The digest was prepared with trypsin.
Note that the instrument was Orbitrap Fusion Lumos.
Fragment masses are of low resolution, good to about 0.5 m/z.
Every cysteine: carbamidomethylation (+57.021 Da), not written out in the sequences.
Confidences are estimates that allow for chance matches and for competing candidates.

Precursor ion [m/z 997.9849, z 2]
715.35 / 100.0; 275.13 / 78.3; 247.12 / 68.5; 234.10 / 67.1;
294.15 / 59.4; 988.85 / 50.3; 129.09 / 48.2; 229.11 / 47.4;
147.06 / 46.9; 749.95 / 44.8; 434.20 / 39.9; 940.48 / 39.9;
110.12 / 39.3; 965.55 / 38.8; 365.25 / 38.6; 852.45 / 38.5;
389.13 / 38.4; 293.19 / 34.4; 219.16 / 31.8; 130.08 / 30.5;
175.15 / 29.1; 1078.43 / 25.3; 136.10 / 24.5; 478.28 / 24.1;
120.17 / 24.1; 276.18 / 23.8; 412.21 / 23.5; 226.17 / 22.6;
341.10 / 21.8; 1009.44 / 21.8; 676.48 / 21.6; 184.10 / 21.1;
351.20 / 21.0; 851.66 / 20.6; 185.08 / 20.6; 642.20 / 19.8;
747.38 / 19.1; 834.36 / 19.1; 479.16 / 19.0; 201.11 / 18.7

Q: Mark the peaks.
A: 147.06 [y1 +K], 234.10 [y2 +S], 434.20 [y4 +SI], 715.35 [y7 +PAI], 852.45 [y8 +H], 965.55 [y9 +L], 229.11 [b2 +NN], 389.13 [b3 +C], 129.09 [y1-H2O], 834.36 [y8-H2O], 201.11 [a2], 988.85 [p-H2O(2+)], 110.12 [imm. H], 136.10 [imm. Y]

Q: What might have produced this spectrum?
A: NNCSYDYLLHPAISISK
Match confidence: 0.99

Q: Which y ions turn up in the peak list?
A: y1, y2, y4, y7, y8 and y9.

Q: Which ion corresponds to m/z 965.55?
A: Ion y9 is the peak at m/z 965.55: the last 9 residues (LHPAISISK), charge 1+.

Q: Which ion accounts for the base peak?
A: m/z 715.35 is identified as y7, representing the last 7 residues (PAISISK), charge 1+.

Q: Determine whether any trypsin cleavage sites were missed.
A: None.